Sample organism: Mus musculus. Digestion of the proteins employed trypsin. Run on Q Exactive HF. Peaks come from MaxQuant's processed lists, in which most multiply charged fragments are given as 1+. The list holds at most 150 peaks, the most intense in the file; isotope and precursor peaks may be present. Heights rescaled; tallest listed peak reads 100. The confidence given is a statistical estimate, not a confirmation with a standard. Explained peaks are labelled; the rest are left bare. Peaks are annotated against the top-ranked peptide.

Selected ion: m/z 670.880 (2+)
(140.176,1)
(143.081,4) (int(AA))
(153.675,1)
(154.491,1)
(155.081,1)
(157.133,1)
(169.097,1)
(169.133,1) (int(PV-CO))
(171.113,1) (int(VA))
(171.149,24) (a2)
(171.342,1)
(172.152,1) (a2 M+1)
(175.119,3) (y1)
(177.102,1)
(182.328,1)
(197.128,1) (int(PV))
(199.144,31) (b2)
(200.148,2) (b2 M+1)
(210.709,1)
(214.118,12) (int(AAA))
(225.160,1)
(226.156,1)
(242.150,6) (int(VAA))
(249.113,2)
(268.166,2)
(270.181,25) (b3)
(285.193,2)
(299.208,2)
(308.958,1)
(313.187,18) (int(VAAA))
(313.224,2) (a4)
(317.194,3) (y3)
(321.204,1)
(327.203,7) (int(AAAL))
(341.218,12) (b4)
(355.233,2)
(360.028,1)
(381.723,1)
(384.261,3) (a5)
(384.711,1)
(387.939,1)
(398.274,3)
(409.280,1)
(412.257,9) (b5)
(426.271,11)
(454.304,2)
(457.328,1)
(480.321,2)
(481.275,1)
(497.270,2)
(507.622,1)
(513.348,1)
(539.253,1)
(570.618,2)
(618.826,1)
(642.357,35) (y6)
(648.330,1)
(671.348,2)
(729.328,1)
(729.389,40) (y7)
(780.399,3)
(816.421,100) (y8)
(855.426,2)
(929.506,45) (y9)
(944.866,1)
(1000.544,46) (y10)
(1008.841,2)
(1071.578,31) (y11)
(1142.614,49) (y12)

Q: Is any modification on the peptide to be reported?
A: Modifications to report: none.

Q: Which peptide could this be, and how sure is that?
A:
  VVAAALSSPVEAAR [0.99]

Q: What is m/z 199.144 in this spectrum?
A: For m/z 199.144, the assignment is b2: the first 2 residues (VV), charge 1+.